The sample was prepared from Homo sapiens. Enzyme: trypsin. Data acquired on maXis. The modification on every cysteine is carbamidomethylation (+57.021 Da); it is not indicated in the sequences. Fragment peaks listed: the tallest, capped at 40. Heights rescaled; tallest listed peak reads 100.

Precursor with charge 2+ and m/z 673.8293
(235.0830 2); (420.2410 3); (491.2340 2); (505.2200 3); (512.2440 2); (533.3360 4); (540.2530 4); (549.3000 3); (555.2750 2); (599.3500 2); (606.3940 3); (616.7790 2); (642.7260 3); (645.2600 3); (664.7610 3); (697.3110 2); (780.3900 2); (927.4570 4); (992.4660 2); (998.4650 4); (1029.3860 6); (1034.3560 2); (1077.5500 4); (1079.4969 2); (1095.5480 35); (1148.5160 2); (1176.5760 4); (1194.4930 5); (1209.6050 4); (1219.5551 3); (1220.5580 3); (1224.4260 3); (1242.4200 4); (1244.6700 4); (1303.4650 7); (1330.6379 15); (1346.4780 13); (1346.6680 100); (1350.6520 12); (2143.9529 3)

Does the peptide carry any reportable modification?
No, none.

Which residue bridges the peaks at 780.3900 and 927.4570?
The gap comes to 147.0670. The residue that fits is phenylalanine (F), residue mass 147.0684.

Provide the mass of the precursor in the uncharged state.
The neutral mass is 1345.644 Da, from (m/z − 1.00728) × 2.

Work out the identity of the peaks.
[(420.24, "y4"), (533.34, "y5"), (780.39, "y7"), (927.46, "y8"), (1095.55, "y10"), (1209.61, "y11"), (998.47, "b9"), (491.23, "y9-NH3²⁺"), (1077.55, "y10-H2O"), (235.08, "b2-NH3")]

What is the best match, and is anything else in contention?
HNPAFCSLATTK - secure

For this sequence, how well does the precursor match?
-0.6 ppm, based on a calculated m/z of 673.8297.